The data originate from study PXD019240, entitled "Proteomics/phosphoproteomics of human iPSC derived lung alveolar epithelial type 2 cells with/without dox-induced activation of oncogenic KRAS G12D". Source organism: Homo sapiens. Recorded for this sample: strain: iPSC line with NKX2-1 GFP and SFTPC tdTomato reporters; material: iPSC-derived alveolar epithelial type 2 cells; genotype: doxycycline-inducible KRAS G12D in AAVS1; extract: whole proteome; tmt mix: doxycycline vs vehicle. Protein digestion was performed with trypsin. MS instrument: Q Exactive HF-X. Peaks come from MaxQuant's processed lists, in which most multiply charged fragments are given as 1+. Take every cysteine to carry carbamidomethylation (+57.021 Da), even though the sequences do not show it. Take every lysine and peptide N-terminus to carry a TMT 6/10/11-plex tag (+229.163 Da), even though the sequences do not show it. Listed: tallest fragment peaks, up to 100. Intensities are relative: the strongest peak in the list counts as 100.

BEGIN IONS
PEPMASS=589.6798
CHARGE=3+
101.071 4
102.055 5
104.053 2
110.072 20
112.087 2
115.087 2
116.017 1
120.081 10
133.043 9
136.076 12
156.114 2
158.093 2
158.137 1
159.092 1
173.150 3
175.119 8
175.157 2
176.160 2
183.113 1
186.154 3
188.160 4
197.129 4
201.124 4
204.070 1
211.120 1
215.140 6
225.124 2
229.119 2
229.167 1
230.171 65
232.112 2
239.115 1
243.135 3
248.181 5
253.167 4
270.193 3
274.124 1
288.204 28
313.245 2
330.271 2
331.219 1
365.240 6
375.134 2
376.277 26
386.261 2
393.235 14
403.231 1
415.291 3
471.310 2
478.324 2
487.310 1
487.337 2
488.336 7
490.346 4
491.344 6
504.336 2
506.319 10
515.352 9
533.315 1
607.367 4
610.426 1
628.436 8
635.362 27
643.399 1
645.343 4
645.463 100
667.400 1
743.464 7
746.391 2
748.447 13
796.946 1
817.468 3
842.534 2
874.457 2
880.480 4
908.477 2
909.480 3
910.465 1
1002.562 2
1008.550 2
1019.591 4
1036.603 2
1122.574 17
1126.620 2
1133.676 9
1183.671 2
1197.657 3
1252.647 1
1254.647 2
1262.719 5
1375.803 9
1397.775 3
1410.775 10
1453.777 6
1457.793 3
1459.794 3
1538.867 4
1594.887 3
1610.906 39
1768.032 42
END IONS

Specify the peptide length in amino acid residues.
Length: 10 residues.

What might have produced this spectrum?
YLELCVDLRK, 99%

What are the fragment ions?
102.055 = immonium E | 112.087 = immonium R-NH3 | 133.043 = immonium C(cam) | 136.076 = immonium Y | 230.171 = cleaved tag | 365.240 = a1 | 375.134 = internal CVD | 376.277 = y1 | 393.235 = b1 | 478.324 = a2 | 506.319 = b2 | 515.352 = y2-NH3 | 607.367 = a3 | 628.436 = y3-NH3 | 635.362 = b3 | 645.463 = y3 | 743.464 = y4-NH3 | 748.447 = b4 | 842.534 = y5-NH3 | 880.480 = a5 | 908.477 = b5 | 1002.562 = y6-NH3 | 1019.591 = y6 | 1122.574 = b7